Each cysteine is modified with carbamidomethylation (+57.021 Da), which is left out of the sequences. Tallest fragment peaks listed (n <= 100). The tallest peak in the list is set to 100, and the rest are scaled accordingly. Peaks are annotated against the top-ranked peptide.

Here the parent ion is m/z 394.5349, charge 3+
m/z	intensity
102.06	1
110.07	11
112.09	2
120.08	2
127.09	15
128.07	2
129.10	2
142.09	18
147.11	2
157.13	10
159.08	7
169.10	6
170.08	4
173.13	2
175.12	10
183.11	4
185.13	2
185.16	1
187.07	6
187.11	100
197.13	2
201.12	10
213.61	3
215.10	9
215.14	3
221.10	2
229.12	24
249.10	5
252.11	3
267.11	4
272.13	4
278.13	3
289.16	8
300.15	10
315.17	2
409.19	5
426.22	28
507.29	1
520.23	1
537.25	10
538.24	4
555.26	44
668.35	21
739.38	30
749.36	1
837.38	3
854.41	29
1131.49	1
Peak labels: 175.12 is y1; 289.16 is y2; 426.22 is y3; 213.61 is y3^2+; 555.26 is y4; 278.13 is y4^2+; 668.35 is y5; 739.38 is y6; 854.41 is y7; 215.10 is b2; 272.13 is y2-NH3; 409.19 is y3-NH3; 537.25 is y4-H2O; 837.38 is y7-NH3; 187.11 is a2; 157.13 is internal-AI-CO; 159.08 is internal-DA-CO; 185.13 is internal-AI; 187.07 is internal-DA; 201.12 is internal-ID-CO; 229.12 is internal-ID; 249.10 is internal-EH-H2O; 252.11 is internal-HN; 267.11 is internal-EH; 300.15 is internal-IDA; 102.06 is imm. E; 110.07 is imm. H; 112.09 is imm. R-NH3
Proposed peptide: DVIDAIEHNR
Reliability: confident
PTMs: none | Share of listed intensity explained: 84% | Bond coverage: 8 of 9 | From protein: Oxidoreductase (HMPREF9195_00284, A0AA87NU73) | Measured neutral mass: 1180.583 Da | Residues whose order the peaks leave open: D1-V2

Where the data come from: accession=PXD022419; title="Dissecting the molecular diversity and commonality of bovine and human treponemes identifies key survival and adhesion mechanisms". Protease for the digest: trypsin. Tandem mass spectra were obtained on Q Exactive.